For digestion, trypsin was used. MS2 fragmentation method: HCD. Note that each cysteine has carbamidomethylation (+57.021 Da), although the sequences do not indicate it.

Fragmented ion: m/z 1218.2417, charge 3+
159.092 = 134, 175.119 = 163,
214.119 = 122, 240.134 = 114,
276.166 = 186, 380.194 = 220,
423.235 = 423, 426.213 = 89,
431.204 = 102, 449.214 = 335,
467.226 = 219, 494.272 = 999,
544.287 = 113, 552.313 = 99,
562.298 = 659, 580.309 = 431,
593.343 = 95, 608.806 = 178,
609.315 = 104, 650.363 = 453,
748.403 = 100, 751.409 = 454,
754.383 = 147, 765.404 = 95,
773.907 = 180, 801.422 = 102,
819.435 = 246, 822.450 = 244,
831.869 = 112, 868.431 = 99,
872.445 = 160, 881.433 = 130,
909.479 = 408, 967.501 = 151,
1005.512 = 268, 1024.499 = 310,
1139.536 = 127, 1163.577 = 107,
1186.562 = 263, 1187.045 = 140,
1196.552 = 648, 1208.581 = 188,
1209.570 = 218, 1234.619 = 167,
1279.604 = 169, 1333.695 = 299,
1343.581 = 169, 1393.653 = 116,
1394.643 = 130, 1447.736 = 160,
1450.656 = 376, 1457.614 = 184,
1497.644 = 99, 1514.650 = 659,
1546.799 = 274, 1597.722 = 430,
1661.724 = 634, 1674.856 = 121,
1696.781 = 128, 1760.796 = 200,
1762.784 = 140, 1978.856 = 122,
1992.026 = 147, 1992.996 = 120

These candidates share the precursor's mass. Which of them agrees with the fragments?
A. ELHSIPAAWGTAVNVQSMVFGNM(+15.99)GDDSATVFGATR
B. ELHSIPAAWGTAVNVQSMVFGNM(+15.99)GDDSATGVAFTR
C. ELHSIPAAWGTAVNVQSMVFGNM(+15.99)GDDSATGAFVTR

B, peptide ELHSIPAAWGTAVNVQSMVFGNM(+15.99)GDDSATGVAFTR. Match counts for b and y ions: 30 for A, 33 for B and 31 for C.

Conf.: 0.99
Fragment assignments:
175.119  y1
276.166  y2
423.235  y3
494.272  y4
593.343  y5
650.363  y6
751.409  y7
822.450  y8
909.479  y9
1024.499  y10
1139.536  y11
1196.552  y12
1343.581  y13
1457.614  y14
1514.650  y15
1661.724  y16
1760.796  y17
1978.856  y19
380.194  b3
467.226  b4
580.309  b5
748.403  b7
819.435  b8
1005.512  b9
1163.577  b11
1234.619  b12
1333.695  b13
1447.736  b14
1546.799  b15
773.907  b15++
1674.856  b16
881.433  b17++
1992.026  b19
1450.656  y15-CH4SO
1497.644  y15-NH3
1597.722  y16-CH4SO
1696.781  y33-H2O++
449.214  b4-H2O
562.298  b5-H2O
801.422  b8-H2O
608.806  b12-H2O++
765.404  b15-NH3++
872.445  b17-H2O++
552.313  a5
214.119  internal VN
240.134  internal PAA
426.213  internal PAAW
159.092  W immonium